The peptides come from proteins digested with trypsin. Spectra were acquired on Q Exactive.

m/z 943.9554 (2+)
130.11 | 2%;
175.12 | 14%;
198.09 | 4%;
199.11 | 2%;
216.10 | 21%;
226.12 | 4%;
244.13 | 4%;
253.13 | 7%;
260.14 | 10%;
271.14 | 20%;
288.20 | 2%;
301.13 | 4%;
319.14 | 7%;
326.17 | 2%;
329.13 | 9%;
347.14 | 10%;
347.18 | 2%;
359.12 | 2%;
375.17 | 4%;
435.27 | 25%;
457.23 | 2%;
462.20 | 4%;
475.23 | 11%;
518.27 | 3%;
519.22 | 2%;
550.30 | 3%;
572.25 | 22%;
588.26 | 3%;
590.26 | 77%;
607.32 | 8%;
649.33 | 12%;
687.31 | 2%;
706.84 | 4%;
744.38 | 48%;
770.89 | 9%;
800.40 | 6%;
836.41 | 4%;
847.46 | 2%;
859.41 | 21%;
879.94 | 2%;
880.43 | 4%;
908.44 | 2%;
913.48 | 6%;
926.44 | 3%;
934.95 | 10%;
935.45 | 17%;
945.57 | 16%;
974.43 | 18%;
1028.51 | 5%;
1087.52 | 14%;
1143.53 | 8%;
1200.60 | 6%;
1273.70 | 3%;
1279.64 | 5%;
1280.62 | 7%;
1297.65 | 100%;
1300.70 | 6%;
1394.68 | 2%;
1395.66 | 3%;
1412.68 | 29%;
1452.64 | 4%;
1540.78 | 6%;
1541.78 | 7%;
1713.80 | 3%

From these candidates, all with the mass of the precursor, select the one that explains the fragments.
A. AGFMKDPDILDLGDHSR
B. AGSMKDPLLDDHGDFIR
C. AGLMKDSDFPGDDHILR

Best fit: B
Match counts for b and y ions: 3 for A, 28 for B and 4 for C.

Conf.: firm
Fragment matches: y1+ = 175.12, b3-H2O+ = 198.09, b3+ = 216.10, internal KD = 244.13, internal MK = 260.14, y2+ = 288.20, a4+ = 319.14, internal DPL = 326.17, b4-H2O+ = 329.13, b4+ = 347.14, internal SMK = 347.18, internal MKD = 375.17, y3+ = 435.27, b5-H2O+ = 457.23, internal SMKD = 462.20, b5+ = 475.23, y4+ = 550.30, b6-H2O+ = 572.25, b6+ = 590.26, y5+ = 607.32, y11++ = 649.33, b7+ = 687.31, y12++ = 706.84, y6+ = 744.38, y13++ = 770.89, b8+ = 800.40, y14++ = 836.41, y7+ = 859.41, y16++ = 908.44, b9+ = 913.48, prec-H2O++ = 934.95, prec-H2O++ M+1 = 935.45, y8+ = 974.43, b10+ = 1028.51, y9+ = 1087.52, b11+ = 1143.53, y10+ = 1200.60, y11-H2O+ = 1279.64, y11-NH3+ = 1280.62, y11+ = 1297.65, y12-H2O+ = 1394.68, y12-NH3+ = 1395.66, y12+ = 1412.68, b14+ = 1452.64, y13+ = 1540.78, y13+ M+1 = 1541.78